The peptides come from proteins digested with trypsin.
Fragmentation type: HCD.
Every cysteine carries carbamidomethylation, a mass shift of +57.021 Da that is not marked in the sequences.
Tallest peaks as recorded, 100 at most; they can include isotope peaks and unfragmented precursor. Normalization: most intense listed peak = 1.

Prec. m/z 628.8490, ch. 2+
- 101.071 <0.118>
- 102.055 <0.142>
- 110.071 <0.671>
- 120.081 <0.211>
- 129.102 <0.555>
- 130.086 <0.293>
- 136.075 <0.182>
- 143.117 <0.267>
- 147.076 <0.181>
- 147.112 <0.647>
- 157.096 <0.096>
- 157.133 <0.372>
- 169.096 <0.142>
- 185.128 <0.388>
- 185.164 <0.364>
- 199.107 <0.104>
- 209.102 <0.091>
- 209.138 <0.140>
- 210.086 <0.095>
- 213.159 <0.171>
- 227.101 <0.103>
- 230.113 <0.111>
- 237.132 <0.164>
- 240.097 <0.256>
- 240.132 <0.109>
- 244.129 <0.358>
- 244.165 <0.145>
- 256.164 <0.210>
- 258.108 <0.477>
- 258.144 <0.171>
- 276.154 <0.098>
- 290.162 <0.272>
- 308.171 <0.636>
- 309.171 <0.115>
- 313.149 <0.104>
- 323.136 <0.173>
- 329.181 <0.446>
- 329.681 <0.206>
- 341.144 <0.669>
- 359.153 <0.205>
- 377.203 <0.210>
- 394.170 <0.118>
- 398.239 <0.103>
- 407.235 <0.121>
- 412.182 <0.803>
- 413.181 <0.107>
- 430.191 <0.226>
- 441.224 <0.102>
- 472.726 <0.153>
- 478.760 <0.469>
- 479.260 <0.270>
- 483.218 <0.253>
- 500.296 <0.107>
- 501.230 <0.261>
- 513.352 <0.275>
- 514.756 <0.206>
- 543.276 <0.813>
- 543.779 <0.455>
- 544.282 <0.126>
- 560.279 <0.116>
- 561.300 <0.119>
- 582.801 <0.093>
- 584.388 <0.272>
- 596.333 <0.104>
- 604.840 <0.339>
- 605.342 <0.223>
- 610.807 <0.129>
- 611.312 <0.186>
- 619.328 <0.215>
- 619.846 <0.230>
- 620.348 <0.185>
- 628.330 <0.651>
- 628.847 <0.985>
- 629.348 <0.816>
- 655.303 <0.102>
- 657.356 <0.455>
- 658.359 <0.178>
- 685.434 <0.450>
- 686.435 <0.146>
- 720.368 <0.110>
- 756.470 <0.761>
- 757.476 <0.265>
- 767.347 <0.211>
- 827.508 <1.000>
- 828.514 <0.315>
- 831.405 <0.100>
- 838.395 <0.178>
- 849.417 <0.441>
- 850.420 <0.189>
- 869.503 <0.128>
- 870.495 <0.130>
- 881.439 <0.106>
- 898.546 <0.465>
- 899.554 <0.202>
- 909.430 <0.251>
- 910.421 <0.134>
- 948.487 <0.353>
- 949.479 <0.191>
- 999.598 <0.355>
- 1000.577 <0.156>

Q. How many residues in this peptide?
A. Number of residues: 13.

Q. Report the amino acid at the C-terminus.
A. K (lysine).

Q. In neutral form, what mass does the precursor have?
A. 1255.683 Da, from (m/z − 1.00728) × 2.

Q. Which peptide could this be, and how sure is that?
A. GAQ[+0.9840]TAAATAPRIK (99%)

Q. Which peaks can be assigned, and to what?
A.
- 101.07: a(2)
- 129.10: y(1)-18
- 130.09: y(1)-17
- 147.11: y(1)
- 230.11: a(3)
- 240.10: b(3)-18
- 244.13: TAA internal
- 258.11: b(3)
- 341.14: b(4)-18
- 359.15: b(4)
- 412.18: b(5)-18
- 413.18: b(5)-18 13C
- 430.19: b(5)
- 483.22: b(6)-18
- 500.30: y(10)^2
- 501.23: b(6)
- 513.35: y(4)
- 584.39: y(5)
- 619.85: parent-18^2
- 620.35: parent-18^2 13C
- 628.85: parent^2
- 629.35: parent^2 13C
- 655.30: b(8)-18
- 685.43: y(6)
- 686.44: y(6) 13C
- 756.47: y(7)
- 757.48: y(7) 13C
- 827.51: y(8)
- 828.51: y(8) 13C
- 898.55: y(9)
- 899.55: y(9) 13C
- 999.60: y(10)

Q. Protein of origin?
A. Succinate dehydrogenase [ubiquinone] iron-sulfur subunit, mitochondrial (SDHB, P21912), residues 28 to 40.

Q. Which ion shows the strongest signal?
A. The peak at m/z 827.508 belongs to y(8), i.e. the last 8 residues (AATAPRIK), charge 1+.

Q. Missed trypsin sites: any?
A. The enzyme failed to cut after R11, giving a count of 1.